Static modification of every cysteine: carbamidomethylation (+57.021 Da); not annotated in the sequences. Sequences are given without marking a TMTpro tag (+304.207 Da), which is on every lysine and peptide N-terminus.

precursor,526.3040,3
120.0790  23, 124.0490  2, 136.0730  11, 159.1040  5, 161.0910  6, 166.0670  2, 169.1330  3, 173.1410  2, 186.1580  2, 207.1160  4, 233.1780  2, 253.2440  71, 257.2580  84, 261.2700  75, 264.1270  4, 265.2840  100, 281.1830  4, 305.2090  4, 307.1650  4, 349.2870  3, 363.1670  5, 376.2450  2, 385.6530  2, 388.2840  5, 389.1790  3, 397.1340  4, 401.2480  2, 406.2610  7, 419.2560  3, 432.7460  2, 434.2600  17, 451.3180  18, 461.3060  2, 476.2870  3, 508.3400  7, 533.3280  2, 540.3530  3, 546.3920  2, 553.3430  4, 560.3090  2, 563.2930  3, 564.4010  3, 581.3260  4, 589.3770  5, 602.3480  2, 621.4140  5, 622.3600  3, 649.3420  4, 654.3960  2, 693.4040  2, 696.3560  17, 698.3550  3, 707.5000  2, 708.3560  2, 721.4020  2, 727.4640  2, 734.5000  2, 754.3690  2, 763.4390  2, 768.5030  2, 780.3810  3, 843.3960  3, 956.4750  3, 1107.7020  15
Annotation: 451.32: y1; 508.34: y2; 621.41: y3; 734.50: y4; 434.26: b1; 581.33: b2; 696.36: b3; 843.40: b4; 956.48: b5; 406.26: a1; 120.08: Imm-F
Rank 1: EFDM[Oxidation]ILGK (confidence 99%)
Modified residues: oxidation on M4
Molecular formula: C59[13C]14H119N11[15N]4O20S
Calculated mass: 1575.8828 Da
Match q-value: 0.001
Residues whose order the peaks leave open: none

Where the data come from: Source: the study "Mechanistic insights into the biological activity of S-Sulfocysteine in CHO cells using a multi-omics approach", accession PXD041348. Species: Cricetulus griseus. Sample details: run type: fraction series; strain: CHO-K1 GS; material: cells; extract: tryptic peptides, high pH reversed-phase fraction; fraction: fraction 3. The peptides result from digestion with trypsin. Tandem mass spectra were obtained on timsTOF Pro.